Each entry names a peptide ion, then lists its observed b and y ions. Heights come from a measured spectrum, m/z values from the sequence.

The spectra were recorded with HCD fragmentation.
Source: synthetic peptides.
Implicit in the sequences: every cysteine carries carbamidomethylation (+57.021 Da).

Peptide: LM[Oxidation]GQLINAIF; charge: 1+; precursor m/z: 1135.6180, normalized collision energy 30
	(261.127 26) = b2
	(279.170 2) = y2
	(318.148 10) = b3
	(446.207 100) = b4
	(559.291 77) = b5
	(672.375 29) = b6
	(786.418 11) = b7
	(857.455 39) = b8
	(970.539 7) = b9

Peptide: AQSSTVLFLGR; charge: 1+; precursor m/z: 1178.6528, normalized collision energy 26
	(175.119 100) = y1
	(232.140 25) = y2
	(345.224 38) = y3
	(492.293 28) = y4
	(574.283 39) = b6
	(605.377 30) = y5
	(687.367 34) = b7
	(704.445 27) = y6
	(805.493 24) = y7
	(834.436 60) = b8
	(892.525 20) = y8
	(947.520 65) = b9
	(979.557 22) = y9

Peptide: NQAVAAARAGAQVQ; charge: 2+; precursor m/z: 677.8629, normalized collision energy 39
	(147.076 26) = y1
	(243.109 100) = b2
	(246.145 11) = y2
	(314.146 69) = b3
	(413.214 5) = b4
	(427.236 2) = b9^2
	(445.241 1) = y4
	(484.251 2) = b5
	(555.289 2) = b6
	(729.400 6) = y7
	(782.427 3) = b8
	(800.437 14) = y8
	(853.464 1) = b9
	(871.474 25) = y9
	(910.485 1) = b10
	(942.512 61) = y10
	(981.522 4) = b11
	(1041.580 35) = y11
	(1109.581 5) = b12
	(1112.617 37) = y12

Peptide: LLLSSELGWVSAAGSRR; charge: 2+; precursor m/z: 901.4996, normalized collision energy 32
	(175.119 100) = y1
	(227.175 50) = b2
	(340.259 8) = b3
	(495.267 7) = y9^2
	(580.320 45) = y11^2
	(617.348 8) = y6
	(643.366 14) = b6
	(688.357 26) = y13^2
	(704.380 14) = y7
	(731.873 13) = y14^2
	(788.416 46) = y15^2
	(844.958 25) = y16^2
	(989.528 10) = y9
	(1046.549 18) = y10
	(1159.633 11) = y11
	(1288.676 11) = y12
	(1462.740 9) = y14
	(1627.880 10) = b16

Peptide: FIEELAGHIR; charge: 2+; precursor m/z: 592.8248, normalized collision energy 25
	(175.119 7) = y1
	(261.160 34) = b2
	(288.203 6) = y2
	(390.202 13) = b3
	(398.227 2) = y7^2
	(425.262 6) = y3
	(462.749 34) = y8^2
	(482.283 30) = y4
	(519.245 12) = b4
	(519.291 10) = y9^2
	(553.320 41) = y5
	(632.329 7) = b5
	(666.405 26) = y6
	(703.366 6) = b6
	(760.388 1) = b7
	(795.447 30) = y7
	(897.446 4) = b8
	(924.490 100) = y8
	(1010.531 5) = b9
	(1037.574 2) = y9

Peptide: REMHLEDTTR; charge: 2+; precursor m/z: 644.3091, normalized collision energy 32
	(175.119 53) = y1
	(276.167 7) = y2
	(286.151 10) = b2
	(377.214 100) = y3
	(417.191 5) = b3
	(436.217 6) = y7^2
	(456.206 9) = b7^2
	(492.241 17) = y4
	(554.250 10) = b4
	(566.259 6) = y9^2
	(621.284 7) = y5
	(667.334 10) = b5
	(734.368 10) = y6
	(796.377 18) = b6
	(871.427 9) = y7
	(911.404 79) = b7
	(1002.467 15) = y8
	(1113.499 9) = b9
	(1131.510 22) = y9

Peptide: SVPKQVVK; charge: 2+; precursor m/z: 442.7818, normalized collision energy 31
	(147.113 13) = y1
	(187.108 16) = b2
	(246.181 4) = y2
	(345.250 3) = y3
	(349.732 100) = y6^2
	(473.308 12) = y4
	(540.314 1) = b5
	(601.403 14) = y5
	(639.382 3) = b6
	(698.456 76) = y6

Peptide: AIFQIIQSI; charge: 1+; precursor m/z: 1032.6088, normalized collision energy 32
	(132.102 3) = y1
	(185.128 33) = b2
	(332.197 30) = b3
	(460.255 100) = b4
	(573.340 54) = b5
	(686.424 5) = b6
	(814.482 2) = b7

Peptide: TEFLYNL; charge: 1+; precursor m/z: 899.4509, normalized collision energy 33
	(231.098 81) = b2
	(246.145 11) = y2
	(378.166 100) = b3
	(409.208 6) = y3
	(491.250 17) = b4
	(654.313 3) = b5

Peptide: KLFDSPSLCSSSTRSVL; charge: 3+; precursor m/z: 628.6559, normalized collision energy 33
	(132.102 54) = y1
	(231.170 5) = y2
	(242.186 11) = b2
	(344.687 2) = b6^2
	(388.203 5) = b7^2
	(389.255 10) = b3
	(444.745 3) = b8^2
	(474.303 8) = y4
	(498.743 6) = y9^2
	(504.282 20) = b4
	(524.760 3) = b9^2
	(555.285 2) = y10^2
	(575.351 26) = y5
	(591.314 33) = b5
	(662.383 57) = y6
	(688.366 4) = b6
	(749.415 64) = y7
	(775.398 70) = b7
	(783.883 4) = b14^2
	(827.399 15) = b15^2
	(836.447 100) = y8
	(876.933 6) = b16^2
	(888.483 57) = b8
	(996.478 39) = y9
	(1048.513 4) = b9
	(1109.562 3) = y10

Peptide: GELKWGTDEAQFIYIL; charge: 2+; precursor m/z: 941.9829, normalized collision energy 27
	(132.102 4) = y1
	(187.071 10) = b2
	(245.186 45) = y2
	(300.155 15) = b3
	(408.249 20) = y3
	(428.250 16) = b4
	(508.738 5) = b9^2
	(544.256 10) = b10^2
	(608.286 50) = b11^2
	(614.330 15) = b5
	(671.351 6) = b6
	(681.820 100) = b12^2
	(738.362 40) = b13^2
	(772.399 9) = b7
	(819.894 29) = b14^2
	(876.436 4) = b15^2
	(887.426 14) = b8
	(1016.468 16) = b9
	(1087.505 24) = b10
	(1215.564 55) = b11
	(1362.632 51) = b12
	(1475.717 55) = b13
	(1638.780 29) = b14